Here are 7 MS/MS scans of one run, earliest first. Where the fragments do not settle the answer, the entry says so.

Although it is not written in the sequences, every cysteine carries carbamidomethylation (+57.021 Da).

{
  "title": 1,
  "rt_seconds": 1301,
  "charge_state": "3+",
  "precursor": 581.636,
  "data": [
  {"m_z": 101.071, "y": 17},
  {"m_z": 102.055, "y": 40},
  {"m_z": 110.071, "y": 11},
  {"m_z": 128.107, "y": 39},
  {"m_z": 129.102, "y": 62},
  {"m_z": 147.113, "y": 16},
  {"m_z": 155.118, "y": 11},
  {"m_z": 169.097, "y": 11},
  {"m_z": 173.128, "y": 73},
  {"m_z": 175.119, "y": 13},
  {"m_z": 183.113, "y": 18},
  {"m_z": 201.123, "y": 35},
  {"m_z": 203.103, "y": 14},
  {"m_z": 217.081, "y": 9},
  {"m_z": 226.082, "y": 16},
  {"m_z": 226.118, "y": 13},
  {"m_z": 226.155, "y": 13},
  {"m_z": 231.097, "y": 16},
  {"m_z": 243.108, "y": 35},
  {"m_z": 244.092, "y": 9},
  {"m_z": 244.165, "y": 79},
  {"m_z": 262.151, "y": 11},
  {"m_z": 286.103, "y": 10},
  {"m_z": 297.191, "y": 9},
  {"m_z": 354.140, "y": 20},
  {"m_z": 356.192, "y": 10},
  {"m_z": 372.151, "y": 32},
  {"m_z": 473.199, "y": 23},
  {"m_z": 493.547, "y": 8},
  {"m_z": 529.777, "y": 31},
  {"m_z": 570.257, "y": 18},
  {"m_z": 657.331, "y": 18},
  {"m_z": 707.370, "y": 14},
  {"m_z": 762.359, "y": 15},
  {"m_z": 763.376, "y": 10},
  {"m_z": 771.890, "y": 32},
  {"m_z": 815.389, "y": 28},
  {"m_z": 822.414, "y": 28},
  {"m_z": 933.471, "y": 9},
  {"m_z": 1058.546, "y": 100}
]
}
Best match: VTENQIPAKNSSTEPK (prob. 90%)
Share of listed intensity explained: 80%
Peak assignments:
y1	147.11
y2	244.17
y7	762.36
y10	1058.55
y10^2	529.78
y13^2	707.37
y14^2	771.89
y15^2	822.41
b2	201.12
y1-H2O	129.10
y2-H2O	226.16
y14-NH3^2	763.38
b2-H2O	183.11
a2	173.13
PA internal	169.10
TE-CO internal	203.10
EN-H2O internal	226.08
TE internal	231.10
NQ internal	243.11
EN internal	244.09
PAK internal	297.19
ENQ-H2O internal	354.14
NQI internal	356.19
ENQ internal	372.15
TENQ internal	473.20
imm. Q	101.07
imm. E	102.06

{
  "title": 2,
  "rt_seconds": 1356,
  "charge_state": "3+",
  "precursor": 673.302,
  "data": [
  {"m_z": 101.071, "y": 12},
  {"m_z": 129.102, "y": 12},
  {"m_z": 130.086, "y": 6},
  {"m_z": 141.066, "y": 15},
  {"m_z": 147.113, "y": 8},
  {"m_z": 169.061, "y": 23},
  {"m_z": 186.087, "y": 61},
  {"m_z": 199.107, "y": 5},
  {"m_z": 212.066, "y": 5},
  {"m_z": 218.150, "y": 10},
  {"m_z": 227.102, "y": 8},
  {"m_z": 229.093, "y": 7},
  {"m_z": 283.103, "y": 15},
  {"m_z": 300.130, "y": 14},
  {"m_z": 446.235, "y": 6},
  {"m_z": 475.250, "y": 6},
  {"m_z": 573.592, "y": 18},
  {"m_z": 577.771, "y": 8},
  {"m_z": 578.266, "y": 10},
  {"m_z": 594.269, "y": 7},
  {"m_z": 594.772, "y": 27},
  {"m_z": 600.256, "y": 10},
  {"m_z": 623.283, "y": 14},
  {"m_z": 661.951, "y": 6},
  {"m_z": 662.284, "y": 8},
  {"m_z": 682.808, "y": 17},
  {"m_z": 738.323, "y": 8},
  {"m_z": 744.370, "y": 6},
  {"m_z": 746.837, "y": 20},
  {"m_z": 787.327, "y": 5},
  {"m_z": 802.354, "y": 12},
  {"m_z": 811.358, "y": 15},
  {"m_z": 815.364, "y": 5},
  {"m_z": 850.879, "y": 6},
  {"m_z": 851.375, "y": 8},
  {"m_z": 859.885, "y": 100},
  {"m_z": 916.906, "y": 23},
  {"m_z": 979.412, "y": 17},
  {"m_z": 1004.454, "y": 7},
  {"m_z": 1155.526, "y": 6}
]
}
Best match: ANNPEQN(deam)RLSECEEQAK (prob. 80%); or ANNPEQ(deam)NRLSECEEQAK (prob. 10%); or ANNPEQNRLSECEEQ(deam)AK (prob. 5%)
The doubt is over which residue is modified.
Peak assignments for the leading candidate:
y1	147.11
y2	218.15
y4	475.25
y11^2	682.81
y12^2	746.84
y13^2	811.36
y14^2	859.89
y14^3	573.59
y15^2	916.91
b2	186.09
b3	300.13
y1-H2O	129.10
y1-NH3	130.09
y12-NH3^2	738.32
y13-H2O^2	802.35
y14-H2O^2	850.88
y14-NH3^2	851.38
b2-NH3	169.06
b3-NH3	283.10
PE-CO internal	199.11
PE internal	227.10
NN internal	229.09
imm. Q	101.07

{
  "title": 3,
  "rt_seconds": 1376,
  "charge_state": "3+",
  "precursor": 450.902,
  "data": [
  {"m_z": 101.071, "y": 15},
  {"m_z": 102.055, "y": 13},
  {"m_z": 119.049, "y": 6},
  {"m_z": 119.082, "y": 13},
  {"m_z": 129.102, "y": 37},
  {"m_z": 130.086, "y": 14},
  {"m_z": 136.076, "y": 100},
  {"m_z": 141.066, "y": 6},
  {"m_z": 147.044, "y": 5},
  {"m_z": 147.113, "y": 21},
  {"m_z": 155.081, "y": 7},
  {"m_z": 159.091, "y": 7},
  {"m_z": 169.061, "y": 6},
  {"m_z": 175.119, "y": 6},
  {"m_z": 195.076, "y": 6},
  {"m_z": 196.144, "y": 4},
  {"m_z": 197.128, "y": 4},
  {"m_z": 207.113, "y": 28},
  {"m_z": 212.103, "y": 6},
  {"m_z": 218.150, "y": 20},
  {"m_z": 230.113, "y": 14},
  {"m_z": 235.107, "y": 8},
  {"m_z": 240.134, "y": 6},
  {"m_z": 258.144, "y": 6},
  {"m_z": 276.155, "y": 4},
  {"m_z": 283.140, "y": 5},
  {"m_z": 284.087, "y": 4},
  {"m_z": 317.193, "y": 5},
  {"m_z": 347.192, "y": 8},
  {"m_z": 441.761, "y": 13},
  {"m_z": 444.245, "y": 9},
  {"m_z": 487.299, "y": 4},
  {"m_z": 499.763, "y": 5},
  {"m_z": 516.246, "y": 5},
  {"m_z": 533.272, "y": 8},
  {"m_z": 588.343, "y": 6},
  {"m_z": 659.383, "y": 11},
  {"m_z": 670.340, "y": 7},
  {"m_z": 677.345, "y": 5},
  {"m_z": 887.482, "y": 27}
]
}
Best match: YATQPLDKTDAK (prob. 90%)
Share of listed intensity explained: 65%
Peak assignments:
y1	147.11
y2	218.15
y6	677.35
y8	887.48
y8^2	444.25
b2	235.11
y1-H2O	129.10
y1-NH3	130.09
y9-NH3^2	499.76
a2	207.11
TQ-H2O internal	212.10
TQ internal	230.11
PLDKTD internal	670.34
imm. Q	101.07
imm. Y	136.08

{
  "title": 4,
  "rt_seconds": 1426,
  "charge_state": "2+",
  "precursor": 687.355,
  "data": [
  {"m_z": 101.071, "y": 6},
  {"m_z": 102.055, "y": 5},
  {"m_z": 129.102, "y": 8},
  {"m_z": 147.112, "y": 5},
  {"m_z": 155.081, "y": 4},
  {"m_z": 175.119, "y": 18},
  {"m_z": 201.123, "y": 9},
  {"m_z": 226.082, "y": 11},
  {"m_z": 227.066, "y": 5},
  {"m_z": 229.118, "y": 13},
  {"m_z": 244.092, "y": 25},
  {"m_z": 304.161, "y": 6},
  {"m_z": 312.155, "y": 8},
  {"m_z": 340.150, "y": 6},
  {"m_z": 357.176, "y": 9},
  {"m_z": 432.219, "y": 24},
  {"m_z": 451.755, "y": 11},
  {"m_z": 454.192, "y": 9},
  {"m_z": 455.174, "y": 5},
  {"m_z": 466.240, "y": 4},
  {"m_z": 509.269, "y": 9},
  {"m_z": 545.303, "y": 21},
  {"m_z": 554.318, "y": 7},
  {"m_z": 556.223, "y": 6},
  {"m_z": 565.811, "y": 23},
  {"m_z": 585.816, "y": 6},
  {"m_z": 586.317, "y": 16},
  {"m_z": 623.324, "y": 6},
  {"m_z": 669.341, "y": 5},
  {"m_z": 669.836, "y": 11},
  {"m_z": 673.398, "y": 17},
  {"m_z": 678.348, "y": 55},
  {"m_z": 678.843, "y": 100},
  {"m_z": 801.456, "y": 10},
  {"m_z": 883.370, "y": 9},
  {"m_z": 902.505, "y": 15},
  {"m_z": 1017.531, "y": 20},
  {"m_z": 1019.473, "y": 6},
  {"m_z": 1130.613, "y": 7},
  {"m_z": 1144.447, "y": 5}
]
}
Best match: QDIDTQKIQER (prob. 99%)
Share of listed intensity explained: 83%
Peak assignments:
y1	175.12
y2	304.16
y3	432.22
y4	545.30
y5	673.40
y6	801.46
y7	902.51
y7^2	451.76
y8	1017.53
y8^2	509.27
y9	1130.61
y9^2	565.81
y10^2	623.32
b2	244.09
b3	357.18
b2-H2O	226.08
b2-NH3	227.07
b3-NH3	340.15
b4-H2O	454.19
b4-NH3	455.17
b5-NH3	556.22
a1	101.07
precursor-H2O^2	678.35
precursor-NH3^2	678.84
DI-CO internal	201.12
DI internal	229.12
imm. E	102.06

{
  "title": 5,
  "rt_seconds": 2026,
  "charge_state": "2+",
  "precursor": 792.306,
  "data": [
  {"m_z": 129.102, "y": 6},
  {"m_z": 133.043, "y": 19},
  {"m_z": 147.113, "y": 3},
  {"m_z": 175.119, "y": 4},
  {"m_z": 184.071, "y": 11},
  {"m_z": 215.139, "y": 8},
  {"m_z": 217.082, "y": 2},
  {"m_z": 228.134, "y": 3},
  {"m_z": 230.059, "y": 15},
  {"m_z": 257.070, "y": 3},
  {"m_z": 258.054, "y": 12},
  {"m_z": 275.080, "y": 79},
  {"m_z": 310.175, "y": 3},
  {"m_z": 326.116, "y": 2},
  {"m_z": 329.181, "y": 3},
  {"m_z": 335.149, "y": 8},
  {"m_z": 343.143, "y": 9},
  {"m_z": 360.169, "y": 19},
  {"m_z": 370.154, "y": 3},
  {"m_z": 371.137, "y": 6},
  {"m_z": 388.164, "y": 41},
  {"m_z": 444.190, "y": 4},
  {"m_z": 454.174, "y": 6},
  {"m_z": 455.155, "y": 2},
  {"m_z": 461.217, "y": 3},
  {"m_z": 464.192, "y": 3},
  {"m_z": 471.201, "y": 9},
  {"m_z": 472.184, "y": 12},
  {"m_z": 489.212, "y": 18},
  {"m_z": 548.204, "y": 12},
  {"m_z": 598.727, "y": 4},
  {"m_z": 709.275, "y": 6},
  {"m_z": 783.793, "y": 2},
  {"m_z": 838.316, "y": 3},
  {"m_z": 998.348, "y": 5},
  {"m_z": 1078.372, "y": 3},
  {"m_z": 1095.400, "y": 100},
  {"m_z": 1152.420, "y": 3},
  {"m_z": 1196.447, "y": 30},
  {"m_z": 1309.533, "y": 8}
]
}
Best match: CNITPCENMECR (prob. 99%)
Share of listed intensity explained: 87%
Peak assignments:
y1	175.12
y2	335.15
y3	464.19
y5	709.28
y6	838.32
y7	998.35
y8	1095.40
y8^2	548.20
y9	1196.45
y9^2	598.73
y10	1309.53
b2	275.08
b3	388.16
b4	489.21
y8-NH3	1078.37
b2-H2O	257.07
b2-NH3	258.05
b3-H2O	370.15
b3-NH3	371.14
b4-H2O	471.20
b4-NH3	472.18
a1	133.04
a3	360.17
a4	461.22
precursor-NH3^2	783.79
IT internal	215.14
NI internal	228.13
NIT internal	329.18

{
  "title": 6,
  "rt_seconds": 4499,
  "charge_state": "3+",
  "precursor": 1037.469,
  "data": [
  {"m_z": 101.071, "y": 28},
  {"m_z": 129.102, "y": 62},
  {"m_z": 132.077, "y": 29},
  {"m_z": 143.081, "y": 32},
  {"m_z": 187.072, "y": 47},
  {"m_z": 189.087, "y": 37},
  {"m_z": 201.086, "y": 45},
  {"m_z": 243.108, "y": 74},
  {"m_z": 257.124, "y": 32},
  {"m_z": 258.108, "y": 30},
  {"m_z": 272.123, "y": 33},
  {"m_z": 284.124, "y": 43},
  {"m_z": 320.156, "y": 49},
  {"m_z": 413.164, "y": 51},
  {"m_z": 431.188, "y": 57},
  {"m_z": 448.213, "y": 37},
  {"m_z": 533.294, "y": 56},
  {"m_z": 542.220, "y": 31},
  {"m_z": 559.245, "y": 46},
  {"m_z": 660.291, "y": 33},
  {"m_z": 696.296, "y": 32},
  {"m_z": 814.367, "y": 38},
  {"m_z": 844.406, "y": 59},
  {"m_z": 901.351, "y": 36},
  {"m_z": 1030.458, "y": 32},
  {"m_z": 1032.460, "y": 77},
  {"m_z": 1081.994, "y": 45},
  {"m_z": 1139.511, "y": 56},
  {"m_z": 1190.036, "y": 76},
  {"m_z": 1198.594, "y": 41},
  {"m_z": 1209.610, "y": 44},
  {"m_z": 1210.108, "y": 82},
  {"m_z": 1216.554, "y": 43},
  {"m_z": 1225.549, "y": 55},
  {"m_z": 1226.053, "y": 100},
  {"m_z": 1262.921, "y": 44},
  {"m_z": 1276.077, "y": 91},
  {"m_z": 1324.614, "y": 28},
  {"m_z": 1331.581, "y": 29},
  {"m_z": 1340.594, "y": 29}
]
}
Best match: STNQQTATDVSTSSNIEESVNHMDGESLK isolated at M+1 (prob. 90%)
Share of listed intensity explained: 61%
Peak assignments:
y5	533.29
y9	1030.46
y11	1216.55
y19^2	1032.46
y20^2	1081.99
y21^2	1139.51
y22^2	1190.04
y23^2	1225.55
y24^2	1276.08
b2	189.09
b4	431.19
b5	559.25
b6	660.29
y1-H2O	129.10
y25-NH3^2	1331.58
b5-NH3	542.22
b8-H2O	814.37
GE internal	187.07
NQ internal	243.11
QQ internal	257.12
imm. Q	101.07
y23^2 13C	1226.05

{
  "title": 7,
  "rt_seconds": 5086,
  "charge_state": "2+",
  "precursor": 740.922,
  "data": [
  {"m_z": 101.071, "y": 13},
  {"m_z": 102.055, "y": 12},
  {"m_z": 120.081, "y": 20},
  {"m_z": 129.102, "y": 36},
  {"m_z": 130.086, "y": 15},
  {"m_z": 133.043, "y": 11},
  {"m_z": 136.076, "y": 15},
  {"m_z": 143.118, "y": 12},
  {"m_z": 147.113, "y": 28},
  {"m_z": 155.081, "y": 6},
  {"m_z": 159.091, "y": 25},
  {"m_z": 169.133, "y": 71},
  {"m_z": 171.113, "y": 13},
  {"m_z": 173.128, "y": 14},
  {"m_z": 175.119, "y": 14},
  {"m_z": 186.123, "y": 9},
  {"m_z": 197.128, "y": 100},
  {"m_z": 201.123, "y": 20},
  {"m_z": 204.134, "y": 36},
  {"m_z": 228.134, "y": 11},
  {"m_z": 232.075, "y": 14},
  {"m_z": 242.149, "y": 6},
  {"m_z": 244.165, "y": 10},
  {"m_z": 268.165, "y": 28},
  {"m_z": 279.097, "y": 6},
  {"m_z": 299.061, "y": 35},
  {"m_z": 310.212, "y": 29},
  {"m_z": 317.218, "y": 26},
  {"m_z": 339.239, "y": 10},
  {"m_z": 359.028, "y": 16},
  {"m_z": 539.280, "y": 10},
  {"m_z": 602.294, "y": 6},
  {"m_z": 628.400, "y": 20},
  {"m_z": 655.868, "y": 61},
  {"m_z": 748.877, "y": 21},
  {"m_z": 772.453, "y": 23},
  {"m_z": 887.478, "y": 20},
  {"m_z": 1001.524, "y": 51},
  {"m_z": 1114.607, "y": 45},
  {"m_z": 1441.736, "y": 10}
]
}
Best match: VAPVINN(deam)GSPTILGK (prob. 99%)
Share of listed intensity explained: 70%
Peak assignments:
y1	147.11
y2	204.13
y3	317.22
y6	628.40
y8	772.45
y9	887.48
y10	1001.52
y11	1114.61
y13^2	655.87
b2	171.11
b3	268.17
y1-H2O	129.10
y1-NH3	130.09
y2-H2O	186.12
a2	143.12
PV-CO internal	169.13
PV internal	197.13
IN internal	228.13
PVI internal	310.21
PVINN(deam) internal	539.28

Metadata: Sample origin: Homo sapiens. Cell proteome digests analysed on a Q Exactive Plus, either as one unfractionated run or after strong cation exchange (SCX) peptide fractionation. Protease used: trypsin. These are HCD spectra.